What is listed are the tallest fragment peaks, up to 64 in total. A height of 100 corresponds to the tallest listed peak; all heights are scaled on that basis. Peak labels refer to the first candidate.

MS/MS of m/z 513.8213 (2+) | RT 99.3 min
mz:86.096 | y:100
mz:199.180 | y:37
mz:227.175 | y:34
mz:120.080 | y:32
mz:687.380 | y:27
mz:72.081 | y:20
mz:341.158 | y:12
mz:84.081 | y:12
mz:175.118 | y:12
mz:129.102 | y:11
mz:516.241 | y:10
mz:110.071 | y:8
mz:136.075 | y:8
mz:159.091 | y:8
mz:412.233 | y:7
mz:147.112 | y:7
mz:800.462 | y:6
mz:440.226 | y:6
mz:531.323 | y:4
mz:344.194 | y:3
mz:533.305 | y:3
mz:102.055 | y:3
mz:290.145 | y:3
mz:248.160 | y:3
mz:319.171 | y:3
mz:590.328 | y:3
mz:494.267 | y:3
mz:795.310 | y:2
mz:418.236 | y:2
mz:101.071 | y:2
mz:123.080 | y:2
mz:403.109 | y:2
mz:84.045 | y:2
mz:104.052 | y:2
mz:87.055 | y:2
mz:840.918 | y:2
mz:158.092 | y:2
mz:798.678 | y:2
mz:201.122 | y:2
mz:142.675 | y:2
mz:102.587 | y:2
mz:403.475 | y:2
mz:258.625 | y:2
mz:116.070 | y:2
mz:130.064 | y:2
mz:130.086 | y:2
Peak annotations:
m/z 72.081: immonium V
m/z 84.081: immonium K-NH3
m/z 86.096: immonium L/I
m/z 129.102: y1-H2O
m/z 130.086: y1-NH3
m/z 147.112: y1
m/z 159.091: immonium W
m/z 199.180: a2
m/z 201.122: internal VT
m/z 227.175: b2
m/z 248.160: y2
m/z 341.158: internal PGW
m/z 344.194: y6++
m/z 440.226: internal PGWV
m/z 533.305: y4
m/z 590.328: y5
m/z 687.380: y6
m/z 800.462: y7
Likeliest peptide: ILIPGWVTK
Conf.: 0.99
Modified residues: none
Formula: C51H83N11O11
Error: +0.7 ppm
Explained intensity: 70%
Backbone bonds with an ion: 6 of 8
Organism: Mytilus edulis
Measured neutral mass: 1025.628 Da
Order not shown by the fragments: W6-V7

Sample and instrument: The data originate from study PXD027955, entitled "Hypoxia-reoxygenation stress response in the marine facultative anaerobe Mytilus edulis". The origin of the sample is Mytilus edulis. Recorded for this sample: material: digestive gland mitochondria; extract: phosphoprotein enrichment; treatment: hypoxia-reoxygenation (10 min anoxia, 15 min reoxygenation). Digestion protease: trypsin. The instrument was Q Exactive.